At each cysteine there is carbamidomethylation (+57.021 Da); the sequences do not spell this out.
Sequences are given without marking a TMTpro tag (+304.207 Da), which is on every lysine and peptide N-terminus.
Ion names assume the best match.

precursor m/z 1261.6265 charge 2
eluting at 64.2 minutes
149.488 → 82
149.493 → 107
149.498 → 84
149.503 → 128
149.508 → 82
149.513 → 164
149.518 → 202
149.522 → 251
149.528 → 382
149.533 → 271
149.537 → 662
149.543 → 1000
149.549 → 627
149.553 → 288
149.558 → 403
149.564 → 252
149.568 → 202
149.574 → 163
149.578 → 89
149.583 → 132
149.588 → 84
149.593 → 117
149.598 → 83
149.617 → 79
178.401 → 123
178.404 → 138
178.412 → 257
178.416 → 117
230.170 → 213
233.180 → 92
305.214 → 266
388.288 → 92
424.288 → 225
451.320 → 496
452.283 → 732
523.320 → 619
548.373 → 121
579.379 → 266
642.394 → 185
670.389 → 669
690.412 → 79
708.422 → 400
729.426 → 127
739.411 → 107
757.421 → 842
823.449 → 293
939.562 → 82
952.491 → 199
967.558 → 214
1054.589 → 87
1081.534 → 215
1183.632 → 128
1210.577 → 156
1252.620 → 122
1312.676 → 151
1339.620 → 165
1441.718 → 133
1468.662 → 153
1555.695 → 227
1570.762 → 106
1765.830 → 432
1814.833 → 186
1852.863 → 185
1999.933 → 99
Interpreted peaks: 451.32 (y1); 579.38 (y2); 708.42 (y3); 823.45 (y4); 952.49 (y5); 1081.53 (y6); 1210.58 (y7); 1339.62 (y8); 1468.66 (y9); 1555.70 (y10); 1765.83 (y12); 1852.86 (y13); 1999.93 (y14); 452.28 (b1); 523.32 (b2); 670.39 (b3); 757.42 (b4); 967.56 (b6); 1054.59 (b7); 1183.63 (b8); 1312.68 (b9); 1441.72 (b10); 1570.76 (b11); 1814.83 (b13); 690.41 (y3-H2O); 739.41 (b4-H2O); 424.29 (a1); 642.39 (a3); 729.43 (a4); 939.56 (a6); 1252.62 (prec-H2O++); 305.21 (whole tag)
Likeliest peptide: FAFSPLSEEEEEDEQK
Conf.: secure, 99%
Modifications: only the fixed ones | Formula: C99[13C]14H170N20[15N]4O40 | Mass error: +1.1 ppm | Cleavages seen: 14 of 15 | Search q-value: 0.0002 | Taxon: Homo sapiens | Measured neutral mass: 2521.238 Da | Order taken from the database: P5-L6

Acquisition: The origin of the sample is Homo sapiens. Conditions of this sample: strain: HCT116; material: cell lysate; extract: soluble fraction after 48-58 °C heat gradient; multiplexed treatments: water control, O-acetyl-ADP-ribose, ADP-ribose, nicotinamide, NAD, AMP (1 mM each). For digestion, trypsin was used. Acquired on Orbitrap Fusion Lumos with HCD.